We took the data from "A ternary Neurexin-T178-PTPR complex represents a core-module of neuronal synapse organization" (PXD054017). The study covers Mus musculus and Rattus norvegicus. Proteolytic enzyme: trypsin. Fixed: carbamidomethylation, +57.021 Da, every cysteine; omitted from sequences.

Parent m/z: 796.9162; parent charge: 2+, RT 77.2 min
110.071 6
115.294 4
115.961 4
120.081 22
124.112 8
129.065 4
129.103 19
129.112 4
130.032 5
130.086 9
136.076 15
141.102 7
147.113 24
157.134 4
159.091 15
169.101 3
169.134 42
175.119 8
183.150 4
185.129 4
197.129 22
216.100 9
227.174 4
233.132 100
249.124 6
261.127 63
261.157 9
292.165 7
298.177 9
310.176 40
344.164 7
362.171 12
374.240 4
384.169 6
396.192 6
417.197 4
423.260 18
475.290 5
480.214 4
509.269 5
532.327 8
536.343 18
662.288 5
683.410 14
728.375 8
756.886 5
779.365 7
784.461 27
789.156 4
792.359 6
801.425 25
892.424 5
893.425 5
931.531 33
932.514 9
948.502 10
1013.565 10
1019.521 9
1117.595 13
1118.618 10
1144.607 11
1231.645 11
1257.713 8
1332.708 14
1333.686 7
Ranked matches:
1. M[Oxidation]LTNWFTFLLYK - 0.99
Mods: oxidation on M1; Calculated mass: 1591.8109 Da; Mass error: +4.4 ppm; Intensity explained: 66%; Bonds covered: 10 of 11; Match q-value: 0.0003; Neutral mass: 1591.818 Da; Residues the ladder does not order: M1-L2
Ion assignments:
  120.081 immonium F
  129.103 y1-H2O
  130.086 y1-NH3
  136.076 immonium Y
  147.113 y1
  159.091 immonium W
  197.129 b2-CH4SO
  216.100 TN internal
  227.174 LL internal
  233.132 a2
  249.124 FT internal
  261.127 b2
  292.165 y2-H2O
  298.177 b3-CH4SO
  310.176 y2
  344.164 b3-H2O
  362.171 b3
  396.192 FTF internal
  423.260 y3
  475.290 TFLL internal
  536.343 y4
  662.288 b5
  683.410 y5
  784.461 y6
  931.531 y7
  1117.595 y8
  1231.645 y9
  1332.708 y10